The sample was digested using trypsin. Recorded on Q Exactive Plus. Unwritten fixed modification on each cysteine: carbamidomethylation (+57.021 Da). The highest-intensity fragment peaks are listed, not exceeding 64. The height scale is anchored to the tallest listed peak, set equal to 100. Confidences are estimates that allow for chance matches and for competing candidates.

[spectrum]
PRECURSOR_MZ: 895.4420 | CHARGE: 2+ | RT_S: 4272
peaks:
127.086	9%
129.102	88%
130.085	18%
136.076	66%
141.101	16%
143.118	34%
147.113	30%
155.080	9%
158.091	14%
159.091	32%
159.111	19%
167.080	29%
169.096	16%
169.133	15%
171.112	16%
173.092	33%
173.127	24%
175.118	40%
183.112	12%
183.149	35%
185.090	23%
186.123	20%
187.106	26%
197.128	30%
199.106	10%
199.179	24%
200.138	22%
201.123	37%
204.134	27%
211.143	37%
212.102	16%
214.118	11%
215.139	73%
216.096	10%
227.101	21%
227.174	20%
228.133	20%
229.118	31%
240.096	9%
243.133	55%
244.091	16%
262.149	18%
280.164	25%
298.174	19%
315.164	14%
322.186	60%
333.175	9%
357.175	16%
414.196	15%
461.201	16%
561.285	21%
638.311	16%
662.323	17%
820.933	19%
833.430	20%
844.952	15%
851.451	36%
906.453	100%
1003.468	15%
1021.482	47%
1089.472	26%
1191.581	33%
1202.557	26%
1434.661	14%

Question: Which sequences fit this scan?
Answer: ELLDQGIDPFTDIEGK
Match probability: 0.90
Alternative assignments: nothing close

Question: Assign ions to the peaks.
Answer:
mz,ion
129.102,y1-H2O
130.085,y1-NH3
147.113,y1
186.123,y2-H2O
187.106,y2-NH3
204.134,y2
215.139,a2
243.133,b2
315.164,y3-H2O
333.175,y3
357.175,int LDQ
414.196,int LDQG
461.201,int DPFT
561.285,y5
638.311,b6-H2O
662.323,y6
906.453,y8
1003.468,y9-H2O
1021.482,y9
1191.581,y11
1434.661,y13

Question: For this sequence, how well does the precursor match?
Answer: Calculation gives m/z 895.4464, hence an error of -4.9 ppm.

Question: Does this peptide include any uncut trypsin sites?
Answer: Zero.